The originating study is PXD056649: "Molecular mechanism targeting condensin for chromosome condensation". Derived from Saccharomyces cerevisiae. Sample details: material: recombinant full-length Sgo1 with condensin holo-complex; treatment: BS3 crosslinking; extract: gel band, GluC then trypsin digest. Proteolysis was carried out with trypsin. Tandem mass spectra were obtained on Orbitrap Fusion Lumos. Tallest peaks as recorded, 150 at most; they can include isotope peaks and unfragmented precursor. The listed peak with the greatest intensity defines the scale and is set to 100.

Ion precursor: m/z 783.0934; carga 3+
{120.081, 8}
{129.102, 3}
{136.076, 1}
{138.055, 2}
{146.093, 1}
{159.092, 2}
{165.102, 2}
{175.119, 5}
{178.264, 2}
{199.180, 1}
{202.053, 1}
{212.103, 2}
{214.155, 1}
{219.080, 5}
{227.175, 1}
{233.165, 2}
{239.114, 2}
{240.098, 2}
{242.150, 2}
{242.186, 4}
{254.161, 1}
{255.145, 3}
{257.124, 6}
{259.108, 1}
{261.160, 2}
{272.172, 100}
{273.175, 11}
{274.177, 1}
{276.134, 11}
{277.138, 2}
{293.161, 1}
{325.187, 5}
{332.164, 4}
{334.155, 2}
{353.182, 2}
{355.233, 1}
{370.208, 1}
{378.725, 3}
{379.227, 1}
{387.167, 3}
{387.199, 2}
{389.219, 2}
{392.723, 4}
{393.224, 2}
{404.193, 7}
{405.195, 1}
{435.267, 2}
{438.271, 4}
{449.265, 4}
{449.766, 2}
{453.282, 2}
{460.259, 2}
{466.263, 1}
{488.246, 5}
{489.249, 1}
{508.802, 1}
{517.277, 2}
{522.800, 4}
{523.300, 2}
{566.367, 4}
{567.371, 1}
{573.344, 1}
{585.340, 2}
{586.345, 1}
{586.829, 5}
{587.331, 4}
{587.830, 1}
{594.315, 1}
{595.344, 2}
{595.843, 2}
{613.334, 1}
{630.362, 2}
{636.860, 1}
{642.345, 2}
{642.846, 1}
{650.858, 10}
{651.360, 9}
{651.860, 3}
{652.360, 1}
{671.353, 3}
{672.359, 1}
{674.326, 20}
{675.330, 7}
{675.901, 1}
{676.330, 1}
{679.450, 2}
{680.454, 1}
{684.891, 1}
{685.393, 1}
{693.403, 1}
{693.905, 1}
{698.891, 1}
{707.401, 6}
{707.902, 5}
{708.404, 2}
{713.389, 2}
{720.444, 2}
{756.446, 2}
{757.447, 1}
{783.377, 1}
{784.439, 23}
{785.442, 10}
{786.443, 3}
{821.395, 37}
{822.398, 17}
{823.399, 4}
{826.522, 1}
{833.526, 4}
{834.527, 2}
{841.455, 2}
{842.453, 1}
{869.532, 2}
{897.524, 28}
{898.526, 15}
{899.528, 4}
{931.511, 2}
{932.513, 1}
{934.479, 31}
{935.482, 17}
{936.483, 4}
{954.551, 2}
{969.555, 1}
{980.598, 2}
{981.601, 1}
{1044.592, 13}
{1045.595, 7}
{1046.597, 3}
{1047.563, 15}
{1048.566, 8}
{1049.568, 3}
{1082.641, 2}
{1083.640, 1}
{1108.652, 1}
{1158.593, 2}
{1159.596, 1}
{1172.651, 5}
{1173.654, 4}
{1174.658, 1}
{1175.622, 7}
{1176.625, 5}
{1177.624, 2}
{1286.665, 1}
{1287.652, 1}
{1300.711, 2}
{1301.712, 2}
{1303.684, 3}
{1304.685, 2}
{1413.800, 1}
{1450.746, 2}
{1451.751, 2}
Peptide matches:
1. AM[Oxidation]LKPNIIFQQLLFWTDPR (prob. 99%)
Chemical formula: C111H171N27O27S
Bond coverage: 16 of 18
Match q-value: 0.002
From protein: Condensin complex subunit 3 (YCG1, Q06680)
Species: Saccharomyces cerevisiae
Measured neutral mass: 2346.258 Da
Specificity: one end was not made by the enzyme
Residues whose order the peaks leave open: A1-M2, P5-N6
What each peak is: imm. F 120.08, imm. W 159.09, y1+ 175.12, II-CO internal 199.18, PN internal 212.10, QL-CO internal 214.16, b2+ 219.08, II internal 227.18, IF-CO internal 233.17, QL internal 242.15, LK internal 242.19, y2-H2O+ 254.16, y2-NH3+ 255.15, QQ internal 257.12, IF internal 261.16, y2+ 272.17, y2+ M+1 273.18, y2+ M+2 274.18, FQ internal 276.13, FQ internal M+1 277.14, PNI internal 325.19, b3+ 332.16, FW internal 334.16, QLL internal 355.23, QQL internal 370.21, y3+ 387.20, M[Oxidation]LK internal 389.22, b7++ 392.72, b7++ M+1 393.22, FQQ internal 404.19, FQQ internal M+1 405.20, PNII internal 438.27, b8++ 449.27, b8++ M+1 449.77, LKPN internal 453.28, b4+ 460.26, y4+ 488.25, y4+ M+1 489.25, IFQQ internal 517.28, b9++ 522.80, b9++ M+1 523.30, PNIIF internal 585.34, PNIIF internal M+1 586.35, b10++ 586.83, b10++ M+1 587.33, b10++ M+2 587.83, b11-NH3++ 642.35, b11-NH3++ M+1 642.85, b11++ 650.86, b11++ M+1 651.36, b11++ M+2 651.86, b11++ M+3 652.36, b6+ 671.35, b6+ M+1 672.36, y5+ 674.33, y5+ M+1 675.33, y5+ M+2 676.33, b12-NH3++ 698.89, b12++ 707.40, b12++ M+1 707.90, b12++ M+2 708.40, b7-CH4SO+ 720.44, y6+ 821.40, y6+ M+1 822.40, y6+ M+2 823.40, b8-CH4SO+ 833.53, b8-CH4SO+ M+1 834.53, a8+ 869.53, b8+ 897.52, b8+ M+1 898.53, b8+ M+2 899.53, y7+ 934.48, y7+ M+1 935.48, y7+ M+2 936.48, b9-CH4SO+ 980.60, b9-CH4SO+ M+1 981.60, b9+ 1044.59, b9+ M+1 1045.60, b9+ M+2 1046.60, y8+ 1047.56, y8+ M+1 1048.57, y8+ M+2 1049.57, b10-CH4SO+ 1108.65, y9-NH3+ 1158.59, y9-NH3+ M+1 1159.60, b10+ 1172.65, b10+ M+1 1173.65, b10+ M+2 1174.66, y9+ 1175.62, y9+ M+1 1176.63, y9+ M+2 1177.62, y10-NH3+ 1286.67, b11+ 1300.71, b11+ M+1 1301.71, y10+ 1303.68, y10+ M+1 1304.69, b12+ 1413.80, y11+ 1450.75, y11+ M+1 1451.75